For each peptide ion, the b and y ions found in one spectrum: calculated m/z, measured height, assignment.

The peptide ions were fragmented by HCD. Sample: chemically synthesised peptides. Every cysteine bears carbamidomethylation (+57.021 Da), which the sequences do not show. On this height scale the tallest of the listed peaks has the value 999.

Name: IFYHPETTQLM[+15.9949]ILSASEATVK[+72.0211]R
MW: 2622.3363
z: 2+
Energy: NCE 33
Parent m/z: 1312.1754
m/e,I,assignment
175.119,231,y1
261.160,503,b2
424.223,169,b3
561.282,999,b4
646.388,369,y5
862.463,247,y7
1020.532,658,y9
1032.038,211,y18^2
1100.568,191,y19^2
1133.616,518,y10
1230.615,205,b10
1246.700,283,y11
$$$$

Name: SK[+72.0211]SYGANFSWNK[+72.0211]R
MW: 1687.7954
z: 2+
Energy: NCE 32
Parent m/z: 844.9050
m/e,I,assignment
175.119,474,y1
288.155,847,b2
375.187,620,b3
375.235,119,y2
455.233,31,y6^2
489.278,270,y3
657.815,14,y10^2
666.309,31,b6
675.357,182,y4
701.331,14,y11^2
762.389,592,y5
780.352,62,b7
909.458,266,y6
927.421,35,b8
1014.453,4,b9
1023.501,327,y7
1094.538,189,y8
1151.559,849,y9
1314.623,462,y10
1401.655,999,y11
1514.691,14,b12
$$$$

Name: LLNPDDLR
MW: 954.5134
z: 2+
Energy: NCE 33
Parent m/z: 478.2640
m/e,I,assignment
175.119,307,y1
227.175,400,b2
288.203,907,y2
308.158,210,y5^2
341.218,49,b3
365.180,22,y6^2
403.230,235,y3
518.257,122,y4
553.298,6,b5
615.310,985,y5
668.325,67,b6
729.353,999,y6
842.437,173,y7
$$$$

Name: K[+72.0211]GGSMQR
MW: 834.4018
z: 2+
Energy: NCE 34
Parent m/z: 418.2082
m/e,I,assignment
175.119,999,y1
258.145,43,b2
303.178,98,y2
315.166,88,b3
402.198,57,b4
$$$$